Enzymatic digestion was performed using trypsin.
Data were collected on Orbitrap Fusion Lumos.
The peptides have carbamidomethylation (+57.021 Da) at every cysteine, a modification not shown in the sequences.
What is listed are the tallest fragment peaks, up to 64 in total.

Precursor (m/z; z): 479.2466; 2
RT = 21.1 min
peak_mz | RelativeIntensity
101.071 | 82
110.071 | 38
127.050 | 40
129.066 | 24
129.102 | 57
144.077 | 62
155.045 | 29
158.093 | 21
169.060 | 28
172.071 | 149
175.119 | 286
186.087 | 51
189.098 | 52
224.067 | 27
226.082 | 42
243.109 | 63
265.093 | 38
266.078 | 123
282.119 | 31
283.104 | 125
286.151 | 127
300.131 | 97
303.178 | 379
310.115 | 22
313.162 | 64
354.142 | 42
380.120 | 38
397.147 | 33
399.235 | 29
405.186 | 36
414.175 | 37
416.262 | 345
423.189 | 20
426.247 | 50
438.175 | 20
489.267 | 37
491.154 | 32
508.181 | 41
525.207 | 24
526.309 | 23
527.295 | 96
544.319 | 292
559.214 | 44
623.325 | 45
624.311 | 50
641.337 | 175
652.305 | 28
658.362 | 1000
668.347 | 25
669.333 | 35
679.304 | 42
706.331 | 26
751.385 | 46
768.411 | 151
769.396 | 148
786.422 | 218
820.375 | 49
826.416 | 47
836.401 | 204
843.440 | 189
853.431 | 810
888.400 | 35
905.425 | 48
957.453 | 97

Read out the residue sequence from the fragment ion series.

The uncharged mass of the precursor at m/z 479.2466 (2+) is 956.479 Da.

y series from the C-terminal end, starting value H2O + H+ (19.018):
y1 175.119: +156.101 = R
y2 303.178: +128.059 = Q
y3 416.262: +113.084 = L/I
y4 544.319: +128.057 = Q
y5 658.362: +114.043 = N
y6 786.422: +128.060 = Q
y7 843.440: +57.018 = G
Last y -> MH+ (whole peptide): 114.05 = N

b-ion series, N-terminus onward, starting at 1.007 (a proton):
b2 172.071: +171.064 = possibly G + N (order not shown)
b3 300.131: +128.060 = Q
b4 414.175: +114.044 = N

Answer: the peptide is NGQNQIQR, with calculated mass 956.479 Da. The steps do not tell L from I, so the letters chosen there are not shown by the ladders.

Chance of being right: 0.99
Matched peaks: 101.071 is imm. Q | 144.077 is a2 | 155.045 is b2-NH3 | 158.093 is y1-NH3 | 172.071 is b2 | 175.119 is y1 | 186.087 is GQ internal | 243.109 is QN internal | 282.119 is b3-H2O | 283.104 is b3-NH3 | 286.151 is y2-NH3 | 300.131 is b3 | 303.178 is y2 | 397.147 is b4-NH3 | 399.235 is y3-NH3 | 414.175 is b4 | 416.262 is y3 | 525.207 is b5-NH3 | 526.309 is y4-H2O | 527.295 is y4-NH3 | 544.319 is y4 | 641.337 is y5-NH3 | 658.362 is y5 | 769.396 is y6-NH3 | 786.422 is y6 | 826.416 is y7-NH3 | 843.440 is y7